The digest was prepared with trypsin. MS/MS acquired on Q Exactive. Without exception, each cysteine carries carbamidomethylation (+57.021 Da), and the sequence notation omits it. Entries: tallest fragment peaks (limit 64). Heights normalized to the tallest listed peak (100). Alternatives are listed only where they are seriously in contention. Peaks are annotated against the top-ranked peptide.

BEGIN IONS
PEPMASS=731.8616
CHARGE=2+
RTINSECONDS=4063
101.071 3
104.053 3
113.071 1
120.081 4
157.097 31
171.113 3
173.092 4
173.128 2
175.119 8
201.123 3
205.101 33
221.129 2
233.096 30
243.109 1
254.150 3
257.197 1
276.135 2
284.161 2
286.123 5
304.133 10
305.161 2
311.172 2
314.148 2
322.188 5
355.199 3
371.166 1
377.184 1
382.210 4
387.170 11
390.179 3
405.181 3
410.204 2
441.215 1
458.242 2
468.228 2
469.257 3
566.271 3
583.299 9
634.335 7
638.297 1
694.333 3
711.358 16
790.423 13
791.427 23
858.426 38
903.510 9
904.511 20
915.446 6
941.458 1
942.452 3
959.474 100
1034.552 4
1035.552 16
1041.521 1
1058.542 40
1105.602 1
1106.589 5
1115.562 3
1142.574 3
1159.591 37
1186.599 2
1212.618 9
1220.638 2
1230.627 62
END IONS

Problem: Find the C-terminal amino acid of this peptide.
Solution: Residue: arginine (R).

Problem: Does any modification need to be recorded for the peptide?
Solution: No modification to report.

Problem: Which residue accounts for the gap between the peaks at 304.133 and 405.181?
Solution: Measured gap 101.048 versus residue mass 101.048: a match to threonine (T).

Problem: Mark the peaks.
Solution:
mz,ion
959.474,y7
1230.627,y10
1058.542,y8
858.426,y6
1159.591,y9
205.101,a2
233.096,b2
711.358,y5
387.170,b4-H2O
304.133,b3
1212.618,y10-H2O
583.299,y4
175.119,y1
286.123,b3-H2O
322.188,y2
120.081,F immonium
173.092,internal-AT
201.123,internal-TV
405.181,b4
942.452,y7-NH3
104.053,M immonium
694.333,y5-NH3
390.179,internal-FQN
101.071,Q immonium
469.257,y3
566.271,y4-NH3
1142.574,y9-NH3
173.128,internal-TV-CO
305.161,y2-NH3
276.135,a3
377.184,a4
1041.521,y8-NH3
243.109,internal-QN
941.458,y7-H2O

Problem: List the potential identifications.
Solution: TMATVTFQNFFR
Confidence: 99%
Likely also present: LGANAMLGVSMAVAR/2 at m/z 730.89, with b2 171.113, y6 634.335, y8 790.423, y9 903.510, y10 1034.552